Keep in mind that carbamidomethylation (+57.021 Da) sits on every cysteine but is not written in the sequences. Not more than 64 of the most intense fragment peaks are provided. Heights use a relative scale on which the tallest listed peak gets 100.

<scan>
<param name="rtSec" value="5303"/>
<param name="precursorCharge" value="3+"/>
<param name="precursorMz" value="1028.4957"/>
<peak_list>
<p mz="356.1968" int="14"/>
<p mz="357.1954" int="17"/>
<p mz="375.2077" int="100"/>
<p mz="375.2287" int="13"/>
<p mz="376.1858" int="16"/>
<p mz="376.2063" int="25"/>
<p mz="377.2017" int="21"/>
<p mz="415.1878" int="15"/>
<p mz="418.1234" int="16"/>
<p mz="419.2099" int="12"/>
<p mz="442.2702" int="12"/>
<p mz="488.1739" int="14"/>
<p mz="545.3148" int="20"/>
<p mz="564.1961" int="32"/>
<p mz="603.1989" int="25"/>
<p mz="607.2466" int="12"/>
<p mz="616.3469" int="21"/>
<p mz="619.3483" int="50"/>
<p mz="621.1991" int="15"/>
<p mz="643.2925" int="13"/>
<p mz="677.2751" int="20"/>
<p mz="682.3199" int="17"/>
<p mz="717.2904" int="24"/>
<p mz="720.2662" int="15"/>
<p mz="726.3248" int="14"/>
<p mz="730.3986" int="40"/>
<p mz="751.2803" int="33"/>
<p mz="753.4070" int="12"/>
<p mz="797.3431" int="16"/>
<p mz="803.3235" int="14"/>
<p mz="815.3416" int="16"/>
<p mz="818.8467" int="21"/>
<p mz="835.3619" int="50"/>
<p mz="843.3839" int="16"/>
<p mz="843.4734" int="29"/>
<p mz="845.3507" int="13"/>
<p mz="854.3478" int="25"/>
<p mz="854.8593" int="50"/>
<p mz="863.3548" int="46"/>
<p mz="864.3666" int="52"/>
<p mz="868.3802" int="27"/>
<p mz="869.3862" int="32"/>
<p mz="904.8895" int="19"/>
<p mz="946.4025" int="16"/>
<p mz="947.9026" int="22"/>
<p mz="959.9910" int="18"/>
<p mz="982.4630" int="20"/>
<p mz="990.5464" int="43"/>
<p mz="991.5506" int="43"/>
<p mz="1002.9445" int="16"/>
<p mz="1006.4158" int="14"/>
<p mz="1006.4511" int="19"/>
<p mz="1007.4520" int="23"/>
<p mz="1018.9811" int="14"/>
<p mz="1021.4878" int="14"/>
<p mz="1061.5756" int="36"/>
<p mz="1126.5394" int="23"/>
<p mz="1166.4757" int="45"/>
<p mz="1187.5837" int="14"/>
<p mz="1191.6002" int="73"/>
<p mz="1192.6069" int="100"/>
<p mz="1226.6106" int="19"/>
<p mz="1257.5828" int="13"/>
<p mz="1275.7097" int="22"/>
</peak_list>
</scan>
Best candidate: ILQSDGNDYCPCVNATTLAFINAGIPMK [0.90]
Modified residues: only the fixed ones
Elemental formula: C133H211N35O43S3
Theoretical neutral mass: 3082.4562 Da
Mass error: +2.9 ppm
Bond coverage: 12 of 27
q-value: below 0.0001
Neutral mass: 3082.465 Da
Stretches of unproven order: I1-S4, D5-D8, P11-T16, T17-L18, G24-I25, P26-K28
Peak labels:
y3-H2O	357.1954
y3	375.2077
internal CPC	418.1234
b4	442.2702
y5	545.3148
y6	616.3469
y7	730.3986
b8	843.3839
y8	843.4734
y9	990.5464
y9+i	991.5506
b9	1006.4511
b9+i	1007.4520
y10	1061.5756
b10	1166.4757
y12	1275.7097

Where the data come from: Source organism: Adineta vaga. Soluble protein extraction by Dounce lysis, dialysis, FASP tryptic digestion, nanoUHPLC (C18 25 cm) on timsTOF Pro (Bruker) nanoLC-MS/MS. Sample details: material: whole animal soluble protein extract. The proteins were cleaved with trypsin. Acquisition was done on timsTOF Pro.